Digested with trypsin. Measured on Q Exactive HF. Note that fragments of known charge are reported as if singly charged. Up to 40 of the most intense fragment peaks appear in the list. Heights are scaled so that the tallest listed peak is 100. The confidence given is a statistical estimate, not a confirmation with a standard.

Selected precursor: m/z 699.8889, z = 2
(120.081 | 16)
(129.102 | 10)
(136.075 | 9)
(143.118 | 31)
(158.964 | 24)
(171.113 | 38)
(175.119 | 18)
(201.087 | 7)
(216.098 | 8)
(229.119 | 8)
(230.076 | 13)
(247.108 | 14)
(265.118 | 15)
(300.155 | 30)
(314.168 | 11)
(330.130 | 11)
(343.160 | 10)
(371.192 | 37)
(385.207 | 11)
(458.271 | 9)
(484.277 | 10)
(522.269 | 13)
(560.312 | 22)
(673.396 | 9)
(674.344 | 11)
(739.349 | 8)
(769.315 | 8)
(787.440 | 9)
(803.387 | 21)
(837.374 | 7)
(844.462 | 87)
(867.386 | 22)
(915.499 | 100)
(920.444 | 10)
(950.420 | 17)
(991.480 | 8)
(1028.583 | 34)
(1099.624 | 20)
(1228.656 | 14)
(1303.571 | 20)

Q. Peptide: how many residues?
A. Residues: 14.

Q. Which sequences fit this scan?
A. AVEALAGNISNLAR
ID confidence: 99%
Alternatives: -

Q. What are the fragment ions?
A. a(2) 143.12, b(2) 171.11, y(1) 175.12, int. EA 201.09, int. VE 229.12, b(3) 300.16, int. EAL 314.17, b(4) 371.19, int. EALA 385.21, b(5) 484.28, y(5) 560.31, y(6) 673.40, y(7) 787.44, y(8) 844.46, y(9) 915.50, y(10) 1028.58, y(11) 1099.62, y(12) 1228.66

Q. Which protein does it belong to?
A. Uncharacterized protein (NVIE_000850, A0A060HF76), residues 96 to 109.

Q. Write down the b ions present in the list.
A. b2, b3, b4 and b5.

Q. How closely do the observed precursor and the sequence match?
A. Theoretical m/z = 699.8886, thus error = +0.4 ppm.